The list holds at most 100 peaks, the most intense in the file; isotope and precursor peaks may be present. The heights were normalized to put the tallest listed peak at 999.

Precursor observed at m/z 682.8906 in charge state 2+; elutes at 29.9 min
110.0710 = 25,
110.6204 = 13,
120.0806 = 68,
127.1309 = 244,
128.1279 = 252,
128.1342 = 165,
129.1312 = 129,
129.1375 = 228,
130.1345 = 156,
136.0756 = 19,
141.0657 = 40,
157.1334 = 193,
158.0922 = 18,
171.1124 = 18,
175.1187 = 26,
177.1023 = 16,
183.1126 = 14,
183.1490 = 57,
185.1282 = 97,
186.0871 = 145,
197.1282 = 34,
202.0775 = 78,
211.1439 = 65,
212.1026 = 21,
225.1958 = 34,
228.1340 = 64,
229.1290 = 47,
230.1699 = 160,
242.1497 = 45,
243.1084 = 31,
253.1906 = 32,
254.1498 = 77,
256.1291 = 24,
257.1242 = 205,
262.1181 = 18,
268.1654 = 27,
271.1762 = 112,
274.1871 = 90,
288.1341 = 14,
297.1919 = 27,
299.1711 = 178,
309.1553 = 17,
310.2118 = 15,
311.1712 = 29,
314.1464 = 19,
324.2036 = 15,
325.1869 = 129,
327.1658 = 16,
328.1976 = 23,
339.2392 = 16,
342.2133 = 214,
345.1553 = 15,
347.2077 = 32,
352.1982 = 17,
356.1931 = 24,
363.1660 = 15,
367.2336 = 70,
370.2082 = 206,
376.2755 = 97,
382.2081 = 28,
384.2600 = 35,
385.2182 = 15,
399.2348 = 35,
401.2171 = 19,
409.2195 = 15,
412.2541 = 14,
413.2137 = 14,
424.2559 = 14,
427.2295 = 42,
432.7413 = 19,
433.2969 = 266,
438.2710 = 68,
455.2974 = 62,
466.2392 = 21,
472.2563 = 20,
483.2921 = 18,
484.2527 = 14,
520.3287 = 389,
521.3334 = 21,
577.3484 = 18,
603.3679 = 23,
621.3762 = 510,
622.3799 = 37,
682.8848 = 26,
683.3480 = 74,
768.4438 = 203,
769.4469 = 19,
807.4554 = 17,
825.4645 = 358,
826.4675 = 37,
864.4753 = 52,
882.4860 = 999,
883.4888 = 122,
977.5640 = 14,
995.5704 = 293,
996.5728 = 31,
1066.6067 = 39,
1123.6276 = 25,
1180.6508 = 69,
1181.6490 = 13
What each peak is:
120.0806 F immonium
127.1309 reporter ion
128.1279 reporter ion
128.1342 reporter ion
129.1312 reporter ion
129.1375 reporter ion
130.1345 reporter ion
157.1334 a_2
171.1124 int(LG)
185.1282 b_2
186.0871 int(GGA)
228.1340 int(LGG)
230.1699 whole tag
242.1497 b_3
262.1181 int(GGF)
271.1762 a_4
299.1711 b_4
342.2133 a_5
352.1982 b_5-18
363.1660 int(GGFT)
370.2082 b_5
376.2755 y_1
432.7413 y_7-18^2+
433.2969 y_2
455.2974 a_6
483.2921 b_6
520.3287 y_3
521.3334 y_3 13C
603.3679 y_4-18
621.3762 y_4
622.3799 y_4 13C
682.8848 p^2+
768.4438 y_5
769.4469 y_5 13C
807.4554 y_6-18
825.4645 y_6
826.4675 y_6 13C
864.4753 y_7-18
882.4860 y_7
883.4888 y_7 13C
977.5640 y_8-18
995.5704 y_8
996.5728 y_8 13C
1066.6067 y_9
1123.6276 y_10
1180.6508 y_11
1181.6490 y_11 13C
Top candidate: ALGGALGGFTSGK[TMT6plex] - firm, 99%
Chemical formula: C58[13C]4H102N15[15N]O18
Monoisotopic mass: 1363.7663 Da
Mass error: +0.3 ppm
Share of listed intensity explained: 77%
Bonds covered: 11 of 12
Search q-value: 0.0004
Stretches of unproven order: A1-L2

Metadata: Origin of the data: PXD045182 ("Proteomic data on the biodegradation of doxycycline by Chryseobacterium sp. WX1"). Organism(s): Chryseobacterium sp. P567. Protease for the digest: trypsin. The measurements used Orbitrap Exploris 480 as the mass spectrometer and HCD for fragmentation.